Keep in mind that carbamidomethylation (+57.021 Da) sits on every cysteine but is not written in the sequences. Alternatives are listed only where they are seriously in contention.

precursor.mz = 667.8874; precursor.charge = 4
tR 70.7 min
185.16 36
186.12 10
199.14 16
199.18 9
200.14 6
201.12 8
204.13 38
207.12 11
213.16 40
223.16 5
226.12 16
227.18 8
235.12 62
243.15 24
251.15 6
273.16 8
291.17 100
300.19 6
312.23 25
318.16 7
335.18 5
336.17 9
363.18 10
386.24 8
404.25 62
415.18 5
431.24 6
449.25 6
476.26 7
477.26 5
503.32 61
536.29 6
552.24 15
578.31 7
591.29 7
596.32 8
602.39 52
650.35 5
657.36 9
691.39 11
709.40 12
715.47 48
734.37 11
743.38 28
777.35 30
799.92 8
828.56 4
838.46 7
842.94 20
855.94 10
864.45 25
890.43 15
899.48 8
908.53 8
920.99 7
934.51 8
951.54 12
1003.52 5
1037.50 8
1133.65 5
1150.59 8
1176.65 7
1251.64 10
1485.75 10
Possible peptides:
1. AK[Carbamyl]PHTIFLPQHIDADLILVVLSGK: uncertain
2. [Carbamyl]-AKPHTIFLPQHIDADLILVVLSGK: outside chance
Positional isomers that this scan does not fully resolve.
Fragment ions (best match):
  204.13 y2
  291.17 y3
  404.25 y4
  503.32 y5
  602.39 y6
  715.47 y7
  828.56 y8
  243.15 b2
  477.26 b4
  578.31 b5
  691.39 b6
  838.46 b7
  951.54 b8
  1176.65 b10
  657.36 b11 2+
  864.45 b15 2+
  920.99 b16 2+
  186.12 y2-H2O
  273.16 y3-H2O
  386.24 y4-H2O
  226.12 b2-NH3
  934.51 b8-NH3
  855.94 b15-NH3 2+
  185.16 int(LV-CO)
  199.14 int(VV)
  199.18 int(LI-CO)
  201.12 int(LS)
  207.12 int(PH-CO)
  213.16 int(LV)
  223.16 int(HI-CO)
  227.18 int(LI)
  235.12 int(PH)
  251.15 int(HI)
  300.19 int(VLS)
  312.23 int(LVV)
  318.16 int(PHT-H2O)
  336.17 int(PHT)
  363.18 int(PQH)
  415.18 int(IDAD)
  449.25 int(PHTI)
  476.26 int(LPQH)
  591.29 int(PQHID)
  596.32 int(PHTIF)
  709.40 int(PHTIFL)

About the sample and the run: Cleavage enzyme: trypsin. Fragmentation was done with HCD.